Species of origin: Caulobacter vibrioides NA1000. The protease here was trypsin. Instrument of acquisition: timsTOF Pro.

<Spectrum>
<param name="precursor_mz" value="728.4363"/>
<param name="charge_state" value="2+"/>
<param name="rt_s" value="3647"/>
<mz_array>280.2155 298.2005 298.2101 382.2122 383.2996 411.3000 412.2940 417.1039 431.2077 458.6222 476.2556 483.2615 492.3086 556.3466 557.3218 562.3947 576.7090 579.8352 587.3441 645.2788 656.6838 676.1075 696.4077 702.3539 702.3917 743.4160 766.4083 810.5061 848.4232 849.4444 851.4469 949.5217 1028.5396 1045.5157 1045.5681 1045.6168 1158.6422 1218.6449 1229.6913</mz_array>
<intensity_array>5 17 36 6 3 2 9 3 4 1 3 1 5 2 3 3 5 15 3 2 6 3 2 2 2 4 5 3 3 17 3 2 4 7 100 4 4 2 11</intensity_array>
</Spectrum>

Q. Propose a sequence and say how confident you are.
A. LLALPVFDADLLR - 90%

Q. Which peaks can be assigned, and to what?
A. 298.21: b3; 383.30: a4; 411.30: b4; 579.84: y10²⁺; 587.34: y5; 702.39: y6; 849.44: y7; 1028.54: y9-NH3; 1045.57: y9; 1158.64: y10; 1229.69: y11

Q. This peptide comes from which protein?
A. ABC2-family membrane transporter (CCNA_01334, A0A0H3C7U3), residues 218 to 230.